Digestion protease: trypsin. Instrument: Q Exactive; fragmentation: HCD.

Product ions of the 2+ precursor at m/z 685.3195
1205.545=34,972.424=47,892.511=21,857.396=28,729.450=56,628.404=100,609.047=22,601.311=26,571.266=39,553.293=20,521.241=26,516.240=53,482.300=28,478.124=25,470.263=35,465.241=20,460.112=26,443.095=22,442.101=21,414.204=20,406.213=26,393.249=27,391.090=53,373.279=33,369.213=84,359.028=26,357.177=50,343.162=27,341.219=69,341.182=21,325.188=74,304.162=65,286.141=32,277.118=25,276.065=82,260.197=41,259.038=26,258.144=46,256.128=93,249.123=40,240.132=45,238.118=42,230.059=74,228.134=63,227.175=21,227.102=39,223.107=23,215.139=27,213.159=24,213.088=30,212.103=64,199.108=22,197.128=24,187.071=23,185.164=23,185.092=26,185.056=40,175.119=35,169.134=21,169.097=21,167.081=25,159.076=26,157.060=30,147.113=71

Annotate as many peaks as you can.
  147.113 y1 +K
  260.197 y2 +L
  373.279 y3 +I
  628.404 y6 +PSA
  729.450 y7 +T
  892.511 y8 +Y
  276.065 b2 +C(+57.02)D
  391.090 b3 +D
  478.124 b4 +S
  460.112 b4-H2O
  238.118 internal PSA-H2O
  256.128 internal PSA
  286.141 internal TPS
  357.177 internal TPSA
  369.213 internal PSAI
  482.300 internal PSAIL

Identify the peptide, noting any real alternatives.
- C(+57.02)DDSYTPSAILK (prob. 99%)

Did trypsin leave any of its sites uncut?
No site was missed.

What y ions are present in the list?
y1, y2, y3, y6, y7 and y8.

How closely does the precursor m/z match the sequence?
m/z (calc) = 685.3188; error = +1.0 ppm.

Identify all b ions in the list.
b2, b3 and b4.